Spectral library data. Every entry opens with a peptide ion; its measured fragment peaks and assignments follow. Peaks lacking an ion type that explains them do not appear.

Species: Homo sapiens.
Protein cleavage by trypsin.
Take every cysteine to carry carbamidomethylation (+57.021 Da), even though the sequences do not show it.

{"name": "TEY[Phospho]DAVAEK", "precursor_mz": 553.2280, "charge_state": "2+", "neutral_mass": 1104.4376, "peak_mz": [276.16,347.20,493.69,517.30,544.23,559.14,632.32,642.18,660.20,741.26,875.36], "intensity": [303,148,133,188,162,183,506,118,258,52,999], "ion": ["y2+","y3+","y8-H2O++","y5+","p-H2O++","internal EY[Phospho]DA","y6+","b5-H2O+","b5+","b6-H2O+","y7+"]}
ID confidence: near certain, 98%

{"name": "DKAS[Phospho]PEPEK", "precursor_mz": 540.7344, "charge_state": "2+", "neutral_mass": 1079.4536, "peak_mz": [373.21,483.22,531.73,532.23,599.31,610.28,668.32,708.26,739.36,748.30,766.29,788.27,836.38,837.34,1080.46], "intensity": [137,87,80,96,133,107,73,92,182,31,54,32,88,179,999], "ion": ["y3+","y8++","p-H2O++","p-NH3++","y5+","b6-H3PO4+","y6-H3PO4+","b6+","y7-H3PO4+","y6-H2O+","y6+","b7-NH3+","b8-H3PO4+","y7+","p+"]}
ID confidence: near certain, 99%